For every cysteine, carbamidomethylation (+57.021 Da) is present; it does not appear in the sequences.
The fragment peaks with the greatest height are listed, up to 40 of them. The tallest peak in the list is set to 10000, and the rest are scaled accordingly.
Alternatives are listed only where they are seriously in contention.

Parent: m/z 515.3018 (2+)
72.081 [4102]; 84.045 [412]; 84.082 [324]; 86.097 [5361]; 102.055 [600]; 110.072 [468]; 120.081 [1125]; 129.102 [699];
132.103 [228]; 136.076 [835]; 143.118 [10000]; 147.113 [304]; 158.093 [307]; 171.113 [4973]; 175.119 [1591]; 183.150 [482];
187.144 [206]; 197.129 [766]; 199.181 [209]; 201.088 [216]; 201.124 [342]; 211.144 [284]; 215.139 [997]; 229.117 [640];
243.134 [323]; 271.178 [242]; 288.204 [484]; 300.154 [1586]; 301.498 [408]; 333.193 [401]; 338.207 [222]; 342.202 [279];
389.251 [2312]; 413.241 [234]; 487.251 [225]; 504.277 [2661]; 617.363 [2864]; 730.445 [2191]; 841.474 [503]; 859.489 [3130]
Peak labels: 175.119 -> y1, 288.204 -> y2, 389.251 -> y3, 504.277 -> y4, 617.363 -> y5, 730.445 -> y6, 859.489 -> y7, 171.113 -> b2, 300.154 -> b3, 413.241 -> b4, 158.093 -> y1-NH3, 271.178 -> y2-NH3, 487.251 -> y4-NH3, 841.474 -> y7-H2O, 143.118 -> a2, 187.144 -> TL-CO internal, 197.129 -> TL-H2O internal, 201.124 -> VE-CO internal, 215.139 -> TL internal, 229.117 -> VE internal, 243.134 -> EL internal, 342.202 -> VEL internal, 72.081 -> immonium V, 84.045 -> immonium E-H2O, 86.097 -> immonium L/I, 102.055 -> immonium E
Proposed peptides: {"AVELLDTLR": 0.99}
Calculated monoisotopic mass: 1028.5866 Da | Matched intensity: 88% | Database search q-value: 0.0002 | Protein's organism: Streptomyces peucetius | Observed mass: 1028.589 Da | Order taken from the database: A1-V2

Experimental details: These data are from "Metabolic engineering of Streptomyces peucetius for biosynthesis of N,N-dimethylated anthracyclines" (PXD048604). Sample source (organism): Streptomyces peucetius subsp. caesius. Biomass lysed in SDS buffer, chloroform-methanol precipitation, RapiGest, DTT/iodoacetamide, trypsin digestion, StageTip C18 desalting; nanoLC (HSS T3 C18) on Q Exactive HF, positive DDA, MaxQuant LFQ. Proteolytic enzyme: trypsin. The instrument was Q Exactive HF, and the fragmentation method was HCD.